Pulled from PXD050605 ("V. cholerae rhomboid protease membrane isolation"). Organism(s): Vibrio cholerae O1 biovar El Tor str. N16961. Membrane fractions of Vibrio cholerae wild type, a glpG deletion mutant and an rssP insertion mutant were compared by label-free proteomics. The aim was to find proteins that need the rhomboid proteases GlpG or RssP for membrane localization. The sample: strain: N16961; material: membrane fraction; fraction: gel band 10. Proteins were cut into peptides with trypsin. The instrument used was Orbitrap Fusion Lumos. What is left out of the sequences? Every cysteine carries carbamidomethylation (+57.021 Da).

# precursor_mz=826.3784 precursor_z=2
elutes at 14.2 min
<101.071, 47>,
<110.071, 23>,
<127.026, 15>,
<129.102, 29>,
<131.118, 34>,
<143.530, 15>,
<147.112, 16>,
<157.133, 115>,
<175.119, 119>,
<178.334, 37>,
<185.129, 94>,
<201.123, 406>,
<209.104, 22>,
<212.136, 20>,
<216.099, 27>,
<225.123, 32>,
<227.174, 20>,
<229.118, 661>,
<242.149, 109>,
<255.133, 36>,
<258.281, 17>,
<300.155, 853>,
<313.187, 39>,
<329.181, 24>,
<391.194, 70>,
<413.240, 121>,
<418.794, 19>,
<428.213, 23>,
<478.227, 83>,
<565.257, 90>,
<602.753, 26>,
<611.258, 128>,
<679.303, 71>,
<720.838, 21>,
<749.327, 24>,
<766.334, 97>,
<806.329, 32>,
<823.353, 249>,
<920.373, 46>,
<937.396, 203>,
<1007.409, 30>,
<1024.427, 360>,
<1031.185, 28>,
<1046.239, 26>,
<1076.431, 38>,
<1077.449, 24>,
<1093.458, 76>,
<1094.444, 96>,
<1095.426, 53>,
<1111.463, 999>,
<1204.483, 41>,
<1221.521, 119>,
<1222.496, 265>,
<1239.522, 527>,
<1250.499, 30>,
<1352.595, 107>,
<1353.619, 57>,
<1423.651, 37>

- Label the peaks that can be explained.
  y11 = 1111.46; b3 = 300.16; b2 = 229.12; y12 = 1239.52; a2 = 201.12; y10 = 1024.43; y12-17 = 1222.50; y8 = 823.35; y9 = 937.40; y12-18(2+) = 611.26; b4 = 413.24; y12-18 = 1221.52; y1 = 175.12; internal LA-28 = 157.13; internal LQ = 242.15; y13 = 1352.60; y7 = 766.33; y11-17 = 1094.44; internal LA = 185.13; y5 = 565.26; y4 = 478.23; y11-18 = 1093.46; y6 = 679.30; y3 = 391.19; imm. Q = 101.07; y9-17 = 920.37; internal ALQ = 313.19; y14 = 1423.65; y8-17 = 806.33; y10-17 = 1007.41; internal QS = 216.10; internal LQS = 329.18

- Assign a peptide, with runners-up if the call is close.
  DLALQSSNGSNSSSER
Assignment confidence: 99%
Not ruled out: n/a

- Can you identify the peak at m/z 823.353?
  m/z 823.353 = y8; the last 8 residues (GSNSSSER), charge 1+.

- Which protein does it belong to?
  Flagellin B (flaB, P0C6C4), residues 94 to 109.

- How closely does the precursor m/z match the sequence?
  With a calculated m/z of 826.3795, the error comes to -1.4 ppm.